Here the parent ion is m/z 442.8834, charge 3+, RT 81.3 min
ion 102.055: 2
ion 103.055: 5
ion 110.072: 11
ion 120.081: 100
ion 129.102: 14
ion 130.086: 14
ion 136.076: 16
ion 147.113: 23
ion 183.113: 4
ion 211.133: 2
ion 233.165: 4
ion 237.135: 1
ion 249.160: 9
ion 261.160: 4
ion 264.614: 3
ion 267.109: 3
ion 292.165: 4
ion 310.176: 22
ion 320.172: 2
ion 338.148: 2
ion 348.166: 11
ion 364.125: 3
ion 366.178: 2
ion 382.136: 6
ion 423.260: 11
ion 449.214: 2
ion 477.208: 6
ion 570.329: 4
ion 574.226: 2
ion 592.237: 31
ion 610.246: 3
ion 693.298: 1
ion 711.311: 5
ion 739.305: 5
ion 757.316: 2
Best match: EVHEDFFLYK, probability 0.99
Chemical formula: C64H87N13O18
Theoretical neutral mass: 1325.6292 Da
Intensity explained: 89%
Backbone bonds with an ion: 6 of 9
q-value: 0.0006
Taxon: Homo sapiens
Precursor neutral mass: 1325.628 Da
Peptide ends: one end was not made by the enzyme
Fragment annotation: 102.055 a1, 110.072 imm. H, 120.081 imm. F, 129.102 y1-H2O, 130.086 y1-NH3, 136.076 imm. Y, 147.113 y1, 233.165 int FL-CO, 237.135 int VH, 261.160 int FL, 267.109 int HE, 292.165 y2-H2O, 310.176 y2, 348.166 b3-H2O, 364.125 int HED-H2O, 366.178 b3, 382.136 int HED, 423.260 y3, 477.208 b4-H2O, 570.329 y4, 592.237 b5-H2O, 610.246 b5, 739.305 b6-H2O, 757.316 b6

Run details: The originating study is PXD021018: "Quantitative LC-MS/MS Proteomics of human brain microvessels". Sample species: Homo sapiens. Sample details: material: brain microvessels; extract: tryptic peptides (FASP). The proteins had been digested by trypsin. Mass spectrometer Q Exactive HF, fragmentation HCD.